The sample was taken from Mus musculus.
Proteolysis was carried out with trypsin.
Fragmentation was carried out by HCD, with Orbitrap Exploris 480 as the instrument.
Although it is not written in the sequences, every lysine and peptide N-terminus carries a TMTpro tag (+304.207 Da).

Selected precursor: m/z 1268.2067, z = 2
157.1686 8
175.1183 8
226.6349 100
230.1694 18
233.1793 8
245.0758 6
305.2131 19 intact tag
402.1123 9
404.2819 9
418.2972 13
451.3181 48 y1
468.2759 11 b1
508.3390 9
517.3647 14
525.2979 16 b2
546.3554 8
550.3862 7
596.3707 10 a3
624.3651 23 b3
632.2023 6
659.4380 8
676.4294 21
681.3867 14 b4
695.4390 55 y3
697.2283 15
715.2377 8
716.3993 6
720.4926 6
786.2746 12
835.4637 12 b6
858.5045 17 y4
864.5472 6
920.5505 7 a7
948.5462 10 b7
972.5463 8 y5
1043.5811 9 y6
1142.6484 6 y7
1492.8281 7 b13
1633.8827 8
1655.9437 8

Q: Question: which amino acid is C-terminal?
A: K, that is, lysine.

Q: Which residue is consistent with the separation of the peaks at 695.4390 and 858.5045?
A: That is a gap of 163.0655, so it matches tyrosine (Y) (residue mass 163.0633).

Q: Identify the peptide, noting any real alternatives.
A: YGVGPGITSASVVANYPFK
ID confidence: 0.99
Close rivals: none found

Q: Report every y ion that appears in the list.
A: y1, y3, y4, y5, y6 and y7.

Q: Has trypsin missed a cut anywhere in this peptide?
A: Missed sites: 0.